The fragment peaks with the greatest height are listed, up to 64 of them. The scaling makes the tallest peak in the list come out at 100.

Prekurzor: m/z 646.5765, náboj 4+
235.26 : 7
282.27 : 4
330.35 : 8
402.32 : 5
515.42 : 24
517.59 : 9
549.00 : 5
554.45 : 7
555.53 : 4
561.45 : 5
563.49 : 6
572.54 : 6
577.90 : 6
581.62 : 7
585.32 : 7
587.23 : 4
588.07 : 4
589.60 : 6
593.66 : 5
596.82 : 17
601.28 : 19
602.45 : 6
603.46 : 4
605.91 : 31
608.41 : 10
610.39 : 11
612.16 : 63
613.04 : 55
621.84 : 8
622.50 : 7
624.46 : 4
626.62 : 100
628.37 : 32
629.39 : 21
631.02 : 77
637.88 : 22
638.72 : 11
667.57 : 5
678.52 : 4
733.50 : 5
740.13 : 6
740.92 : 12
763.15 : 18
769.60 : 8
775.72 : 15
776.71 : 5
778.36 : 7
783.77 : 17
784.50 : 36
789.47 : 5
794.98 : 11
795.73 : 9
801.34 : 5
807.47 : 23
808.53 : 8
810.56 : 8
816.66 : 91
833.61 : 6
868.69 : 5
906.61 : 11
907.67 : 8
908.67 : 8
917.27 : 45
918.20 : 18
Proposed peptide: HPIQM(+15.99)KPADSEKNNAVEDRKLF
Chance of being right: 0.99
Lower-ranked matches: nothing close
Modified residues: oxidation on M5
Elemental formula: C111H179N33O36S
Theoretical neutral mass: 2582.2911 Da
Error: -5.5 ppm
Matched intensity: 17%
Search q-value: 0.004
Source protein: CUGBP Elav-like family member 1 (CELF1, Q92879)
Organism: Homo sapiens
Peak labels: y16(2+) (917.27), y6 (807.47), y20(3+) (783.77), y13(2+) (775.72), y7 (906.61), b14-H2O(2+) (794.98), y13(3+) or b9(2+) (517.59), y6 13C (808.53), y7 13C (907.67), b2 (235.26), y4 (563.49), y6-H2O (789.47), y11(2+) (667.57), y5 (678.52)

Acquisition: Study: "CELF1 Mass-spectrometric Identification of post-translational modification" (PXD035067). Sample species: Homo sapiens. Sample details: strain: MCF-10A; material: cells, GFP-CELF1 immunoprecipitate gel band; genotype: overexpression of GFP-tagged wild-type CELF1; extract: chymotrypsin digest. Proteins were subjected to digestion with chymotrypsin. Instrument = Orbitrap Fusion Lumos; fragmentation = CID. Fragment m/z values are accurate only to about 0.5.